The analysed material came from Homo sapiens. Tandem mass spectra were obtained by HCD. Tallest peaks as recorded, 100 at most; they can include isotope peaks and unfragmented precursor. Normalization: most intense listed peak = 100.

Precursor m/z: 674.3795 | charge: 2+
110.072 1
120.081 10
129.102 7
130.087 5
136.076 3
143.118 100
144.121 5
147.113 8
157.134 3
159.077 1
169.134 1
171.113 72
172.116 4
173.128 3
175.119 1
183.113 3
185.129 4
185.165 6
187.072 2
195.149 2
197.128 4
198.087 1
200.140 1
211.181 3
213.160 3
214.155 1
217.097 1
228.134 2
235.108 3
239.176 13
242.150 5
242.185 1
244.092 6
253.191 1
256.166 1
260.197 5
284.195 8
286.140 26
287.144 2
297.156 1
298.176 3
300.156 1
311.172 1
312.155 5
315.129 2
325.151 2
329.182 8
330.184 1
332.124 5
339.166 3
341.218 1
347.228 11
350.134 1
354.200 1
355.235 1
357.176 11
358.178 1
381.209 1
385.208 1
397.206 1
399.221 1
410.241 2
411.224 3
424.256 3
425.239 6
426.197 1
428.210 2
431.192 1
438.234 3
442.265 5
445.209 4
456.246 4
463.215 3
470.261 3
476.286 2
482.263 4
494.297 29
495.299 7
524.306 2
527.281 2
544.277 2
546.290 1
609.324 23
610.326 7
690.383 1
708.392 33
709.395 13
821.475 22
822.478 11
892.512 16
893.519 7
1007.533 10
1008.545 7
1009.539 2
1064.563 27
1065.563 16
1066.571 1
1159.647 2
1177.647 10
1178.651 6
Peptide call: AVLGDALVDFSLK 99%
PTMs: none | Formula: C62H102N14O19 | Precursor error: -0.1 ppm | Bonds covered: 11 of 12 | Source protein: Plasma protease C1 inhibitor (SERPING1, P05155) | Residues: 140-152 | Observed mass: 1346.744 Da | Order not shown by the fragments: A1-V2
Annotated peaks:
120.081	F immonium
129.102	y1-H2O
130.087	y1-NH3
143.118	a2
144.121	a2 iso1
147.113	y1
157.134	AL-CO internal
159.077	DA-CO internal
171.113	b2
172.116	b2 iso1
185.129	AL internal
185.165	VL-CO internal
187.072	DA internal
213.160	VL internal
217.097	FS-H2O internal
235.108	FS internal
242.185	y2-H2O
244.092	GDA internal
260.197	y2
284.195	b3
286.140	LGD internal
287.144	LGD internal iso1
300.156	DAL internal
332.124	DFS-H2O internal
341.218	b4
347.228	y3
350.134	DFS internal
357.176	LGDA internal
358.178	LGDA internal iso1
385.208	VLGD internal
399.221	DALV internal
438.234	b5-H2O
456.246	b5
463.215	DFSL internal
476.286	y4-H2O
494.297	y4
495.299	y4 iso1
527.281	b6
609.324	y5
610.326	y5 iso1
690.383	y6-H2O
708.392	y6
709.395	y6 iso1
821.475	y7
822.478	y7 iso1
892.512	y8
893.519	y8 iso1
1007.533	y9
1008.545	y9 iso1
1064.563	y10
1065.563	y10 iso1
1066.571	y10 iso2
1177.647	y11
1178.651	y11 iso1